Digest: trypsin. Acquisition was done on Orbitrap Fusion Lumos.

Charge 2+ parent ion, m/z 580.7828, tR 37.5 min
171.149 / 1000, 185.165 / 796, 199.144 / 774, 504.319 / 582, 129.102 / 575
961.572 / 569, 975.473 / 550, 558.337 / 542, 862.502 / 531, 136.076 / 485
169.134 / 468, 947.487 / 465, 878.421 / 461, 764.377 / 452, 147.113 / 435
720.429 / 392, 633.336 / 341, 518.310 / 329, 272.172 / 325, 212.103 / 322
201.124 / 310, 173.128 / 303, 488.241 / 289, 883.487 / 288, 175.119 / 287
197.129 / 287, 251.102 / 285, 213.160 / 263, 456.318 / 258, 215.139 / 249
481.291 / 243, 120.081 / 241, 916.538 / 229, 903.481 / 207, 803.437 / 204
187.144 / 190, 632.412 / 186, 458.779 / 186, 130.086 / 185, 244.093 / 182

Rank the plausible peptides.
  ANPNMDFVPR, firm, 99%

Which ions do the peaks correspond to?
{"y8+": 975.473, "y7+": 878.421, "y6+": 764.377, "y5+": 633.336, "y4+": 518.310, "y2+": 272.172, "y8++": 488.241, "y1+": 175.119, "F immonium": 120.081}

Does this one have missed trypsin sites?
Zero missed sites.

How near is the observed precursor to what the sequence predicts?
The calculated value is m/z 580.7795, and the resulting error is +5.7 ppm.

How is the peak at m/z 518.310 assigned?
mz=518.310; ion=y4+; description=the last 4 residues (FVPR), charge 1+